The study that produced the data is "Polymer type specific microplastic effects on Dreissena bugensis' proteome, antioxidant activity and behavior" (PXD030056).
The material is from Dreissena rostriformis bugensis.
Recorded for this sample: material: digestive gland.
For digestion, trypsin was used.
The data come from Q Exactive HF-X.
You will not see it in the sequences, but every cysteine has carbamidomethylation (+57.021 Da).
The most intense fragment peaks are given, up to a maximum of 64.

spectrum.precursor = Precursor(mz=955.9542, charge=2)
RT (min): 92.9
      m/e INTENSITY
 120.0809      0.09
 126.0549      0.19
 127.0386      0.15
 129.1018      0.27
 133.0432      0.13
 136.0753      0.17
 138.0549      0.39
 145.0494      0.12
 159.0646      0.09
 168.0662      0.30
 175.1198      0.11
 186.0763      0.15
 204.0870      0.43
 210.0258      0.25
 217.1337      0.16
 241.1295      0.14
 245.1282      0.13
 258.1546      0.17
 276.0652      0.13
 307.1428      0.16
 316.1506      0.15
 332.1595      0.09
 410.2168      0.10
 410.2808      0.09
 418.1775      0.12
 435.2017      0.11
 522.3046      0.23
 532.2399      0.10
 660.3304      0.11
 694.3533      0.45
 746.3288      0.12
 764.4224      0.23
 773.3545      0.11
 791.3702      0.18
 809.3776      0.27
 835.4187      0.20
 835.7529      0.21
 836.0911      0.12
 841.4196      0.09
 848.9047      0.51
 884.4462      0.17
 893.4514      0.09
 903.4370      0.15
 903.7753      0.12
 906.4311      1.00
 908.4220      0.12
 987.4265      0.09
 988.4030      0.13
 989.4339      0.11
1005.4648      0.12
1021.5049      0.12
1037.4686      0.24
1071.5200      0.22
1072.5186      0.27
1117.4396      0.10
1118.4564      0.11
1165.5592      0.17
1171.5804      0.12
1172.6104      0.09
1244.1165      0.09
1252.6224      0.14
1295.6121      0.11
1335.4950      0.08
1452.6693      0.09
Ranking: {"VDPFSAEKMPN[+0.9840]GDIYAR": "99%"}
Modified residues: deamidation on N11
Molecular formula: C84H127N21O28S
Calculated mass: 1909.8880 Da
Error: +3.1 ppm
Matched intensity: 36%
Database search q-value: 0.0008
Observed mass: 1909.894 Da
Stretches of unproven order: V1-D2, P3-F4, S5-E7, G12-D13, I14-A16
Fragment matches: 120.0809 is immonium F, 136.0753 is immonium Y, 175.1198 is y1, 332.1595 is internal-PFS, 522.3046 is y4, 532.2399 is internal-PFSAE, 660.3304 is internal-PFSAEK, 694.3533 is y6, 746.3288 is b7, 791.3702 is y7-H2O, 809.3776 is y7, 848.9047 is y15 2+, 906.4311 is y8, 1005.4648 is b9, 1037.4686 is y9, 1165.5592 is y10, 1452.6693 is y13